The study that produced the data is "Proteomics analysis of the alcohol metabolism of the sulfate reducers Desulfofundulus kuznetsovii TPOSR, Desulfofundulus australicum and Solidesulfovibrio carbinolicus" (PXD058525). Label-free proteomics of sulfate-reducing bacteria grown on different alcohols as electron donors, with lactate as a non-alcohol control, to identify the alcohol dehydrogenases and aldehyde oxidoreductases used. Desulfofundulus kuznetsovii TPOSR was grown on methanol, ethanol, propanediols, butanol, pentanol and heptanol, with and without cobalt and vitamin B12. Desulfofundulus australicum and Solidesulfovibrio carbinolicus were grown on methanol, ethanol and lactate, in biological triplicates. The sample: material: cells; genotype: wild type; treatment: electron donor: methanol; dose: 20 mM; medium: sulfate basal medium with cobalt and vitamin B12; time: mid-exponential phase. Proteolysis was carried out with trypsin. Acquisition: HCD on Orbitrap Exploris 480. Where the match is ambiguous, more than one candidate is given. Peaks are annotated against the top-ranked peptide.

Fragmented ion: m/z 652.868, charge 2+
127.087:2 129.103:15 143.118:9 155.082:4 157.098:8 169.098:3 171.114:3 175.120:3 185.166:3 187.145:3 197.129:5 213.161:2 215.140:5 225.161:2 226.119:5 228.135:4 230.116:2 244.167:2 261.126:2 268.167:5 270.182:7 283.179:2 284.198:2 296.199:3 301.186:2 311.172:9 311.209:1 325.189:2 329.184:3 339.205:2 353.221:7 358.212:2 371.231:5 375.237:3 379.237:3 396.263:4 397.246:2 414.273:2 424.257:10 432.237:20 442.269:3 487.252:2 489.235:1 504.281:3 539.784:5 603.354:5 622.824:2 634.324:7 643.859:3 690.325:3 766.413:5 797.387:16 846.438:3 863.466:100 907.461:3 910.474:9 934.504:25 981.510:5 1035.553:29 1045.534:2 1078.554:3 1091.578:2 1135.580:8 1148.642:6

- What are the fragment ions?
  y1 +R 175.120 | y3 +SI 375.237 | y4 +E 504.281 | y5 +V 603.354 | y6 +Y 766.413 | y7 +P 863.466 | y7(2+) 432.237 | y8 +A 934.504 | y9 +T 1035.553 | y10 +L 1148.642 | b2 +GV 157.098 | b3 +L 270.182 | b4 +T 371.231 | b5 +A 442.269 | y3-NH3 358.212 | y4-NH3 487.252 | y7-NH3 846.438 | b4-H2O 353.221 | b5-H2O 424.257 | a2 129.103 | a5 414.273 | parent-H2O(2+) 643.859 | int. AP 169.098 | int. VL-CO 185.166 | int. LT-CO 187.145 | int. LT-H2O 197.129 | int. VL 213.161 | int. LT 215.140 | int. PY 261.126 | int. PYVE 489.235

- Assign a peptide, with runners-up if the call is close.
  GVLTAPYVESIR [99%]
Another precursor seems to contribute: AVGPALYFENPK (2+), giving b2 171.114 | b3 228.135 | y2 244.167 | b4 325.189 | y5 634.324 | y6 797.387 | y7 910.474 | y8 981.510 | y10 1135.580